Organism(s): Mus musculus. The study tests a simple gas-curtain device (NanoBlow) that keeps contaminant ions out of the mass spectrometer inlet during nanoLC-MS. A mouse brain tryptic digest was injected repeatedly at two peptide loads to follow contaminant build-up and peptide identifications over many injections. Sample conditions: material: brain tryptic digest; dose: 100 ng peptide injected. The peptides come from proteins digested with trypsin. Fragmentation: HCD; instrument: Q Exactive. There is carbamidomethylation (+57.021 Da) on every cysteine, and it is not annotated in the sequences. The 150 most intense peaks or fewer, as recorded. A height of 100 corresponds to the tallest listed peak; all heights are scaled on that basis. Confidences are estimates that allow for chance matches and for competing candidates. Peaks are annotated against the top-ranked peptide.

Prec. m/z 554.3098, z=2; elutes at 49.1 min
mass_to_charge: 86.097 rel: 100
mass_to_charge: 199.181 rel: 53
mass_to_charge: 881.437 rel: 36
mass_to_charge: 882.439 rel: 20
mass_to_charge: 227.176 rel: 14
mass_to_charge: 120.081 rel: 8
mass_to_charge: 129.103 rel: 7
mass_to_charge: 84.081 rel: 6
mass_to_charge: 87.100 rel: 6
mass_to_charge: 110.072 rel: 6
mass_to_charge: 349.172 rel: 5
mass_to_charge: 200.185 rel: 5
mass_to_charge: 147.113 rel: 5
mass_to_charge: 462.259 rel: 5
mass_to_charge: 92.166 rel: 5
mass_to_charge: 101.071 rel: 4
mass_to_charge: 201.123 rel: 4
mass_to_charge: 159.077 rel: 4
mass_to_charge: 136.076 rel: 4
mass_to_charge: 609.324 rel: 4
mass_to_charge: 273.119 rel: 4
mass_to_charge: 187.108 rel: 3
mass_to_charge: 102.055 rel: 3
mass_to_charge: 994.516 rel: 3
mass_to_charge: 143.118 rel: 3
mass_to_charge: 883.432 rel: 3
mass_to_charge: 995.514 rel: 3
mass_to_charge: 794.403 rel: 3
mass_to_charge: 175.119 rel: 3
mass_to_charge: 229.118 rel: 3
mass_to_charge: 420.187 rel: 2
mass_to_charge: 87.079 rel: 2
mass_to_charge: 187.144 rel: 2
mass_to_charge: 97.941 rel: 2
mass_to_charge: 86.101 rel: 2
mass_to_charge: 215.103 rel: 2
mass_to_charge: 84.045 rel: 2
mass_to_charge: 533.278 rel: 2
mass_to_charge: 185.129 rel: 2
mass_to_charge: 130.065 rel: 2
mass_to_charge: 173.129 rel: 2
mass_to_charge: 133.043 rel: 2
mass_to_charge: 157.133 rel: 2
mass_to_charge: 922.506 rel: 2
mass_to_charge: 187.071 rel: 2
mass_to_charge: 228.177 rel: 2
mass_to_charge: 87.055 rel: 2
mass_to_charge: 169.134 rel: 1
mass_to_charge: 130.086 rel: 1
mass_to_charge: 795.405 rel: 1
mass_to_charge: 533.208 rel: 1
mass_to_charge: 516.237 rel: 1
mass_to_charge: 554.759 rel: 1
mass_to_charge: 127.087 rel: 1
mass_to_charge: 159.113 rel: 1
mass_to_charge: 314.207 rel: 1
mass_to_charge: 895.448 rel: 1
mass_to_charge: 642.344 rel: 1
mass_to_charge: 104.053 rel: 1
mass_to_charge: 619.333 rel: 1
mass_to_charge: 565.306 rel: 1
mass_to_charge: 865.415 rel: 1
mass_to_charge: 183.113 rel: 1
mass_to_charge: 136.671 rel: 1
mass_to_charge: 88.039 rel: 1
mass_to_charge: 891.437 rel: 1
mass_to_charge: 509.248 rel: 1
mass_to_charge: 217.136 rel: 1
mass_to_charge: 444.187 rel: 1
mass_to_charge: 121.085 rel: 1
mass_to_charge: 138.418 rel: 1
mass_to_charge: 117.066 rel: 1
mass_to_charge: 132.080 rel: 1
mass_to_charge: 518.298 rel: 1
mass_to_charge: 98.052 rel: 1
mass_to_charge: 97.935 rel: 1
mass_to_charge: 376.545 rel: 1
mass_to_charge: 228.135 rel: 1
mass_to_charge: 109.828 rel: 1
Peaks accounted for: y(1) = 147.113, y(3) = 349.172, y(4) = 462.259, y(5) = 609.324, y(7) = 794.403, y(8) = 881.437, y(9) = 994.516, b(2) = 227.176, b(3) = 314.207, y(1)-H2O = 129.103, y(1)-NH3 = 130.086, a(2) = 199.181, int(IS-CO) = 173.129, int(IS-H2O) = 183.113, int(IS) = 201.123, int(SGQ) = 273.119, int(SGQF) = 420.187, Imm-Q-NH3 = 84.045, Imm-K-NH3 = 84.081, Imm-L/I = 86.097, Imm-D = 88.039, Imm-Q = 101.071, Imm-F = 120.081, Imm-F 13C = 121.085, a(2) 13C = 200.185, b(2) 13C = 228.177, y(7) 13C = 795.405, y(8) 13C = 882.439, y(9) 13C = 995.514
Possible sequences:
- IISGQFLSDK [99%]
Formula: C50H82N12O16; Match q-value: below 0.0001; Measured neutral mass: 1106.605 Da